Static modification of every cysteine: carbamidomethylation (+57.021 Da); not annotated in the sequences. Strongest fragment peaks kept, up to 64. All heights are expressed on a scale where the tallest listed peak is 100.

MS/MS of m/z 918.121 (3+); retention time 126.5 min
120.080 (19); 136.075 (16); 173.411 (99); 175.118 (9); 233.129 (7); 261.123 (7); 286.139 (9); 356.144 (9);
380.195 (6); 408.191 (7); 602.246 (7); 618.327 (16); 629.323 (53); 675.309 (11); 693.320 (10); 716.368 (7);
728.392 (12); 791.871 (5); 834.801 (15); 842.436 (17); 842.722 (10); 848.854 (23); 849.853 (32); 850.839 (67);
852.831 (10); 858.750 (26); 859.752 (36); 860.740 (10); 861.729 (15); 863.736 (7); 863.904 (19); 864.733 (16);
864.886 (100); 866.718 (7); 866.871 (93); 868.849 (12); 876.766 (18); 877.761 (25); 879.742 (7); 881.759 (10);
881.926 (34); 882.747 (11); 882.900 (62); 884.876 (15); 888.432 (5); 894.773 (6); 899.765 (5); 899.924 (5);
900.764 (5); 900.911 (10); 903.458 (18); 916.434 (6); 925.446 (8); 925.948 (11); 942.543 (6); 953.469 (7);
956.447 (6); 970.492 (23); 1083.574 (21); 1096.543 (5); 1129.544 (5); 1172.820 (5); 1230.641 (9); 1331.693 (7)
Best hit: (+27.99)-EKPYFPIPEEYTFIQNVPLEDR, probability 45%; EK(+27.99)PYFPIPEEYTFIQNVPLEDR, probability 40%; something else, probability 15%
The fragments leave the site open.
Protein: Heterogeneous nuclear ribonucleoprotein U (HNRNPU, Q00839)
Taxon: Homo sapiens
Measured neutral mass: 2751.341 Da
Assignments (first sequence): y5 at 629.32 | y8 at 970.49 | y9 at 1083.57 | immonium F at 120.08 | b7 at 903.46 | y7 at 842.44 | internal PYFPI at 618.33 | immonium Y at 136.08 | y6 at 728.39 | b5-H2O at 675.31 | y15^2+ isotope at 925.95 | b5 at 693.32 | y10 at 1230.64 | y1 at 175.12 | internal PEE at 356.14 | b2 at 286.14 | y15^2+ at 925.45 | internal PYF at 408.19 | y11 at 1331.69 | y8-NH3 at 953.47 | b9 at 1129.54

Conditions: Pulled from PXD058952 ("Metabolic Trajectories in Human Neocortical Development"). Species sampled: Homo sapiens. The protease here was trypsin. Spectra were recorded on Orbitrap Fusion using HCD fragmentation.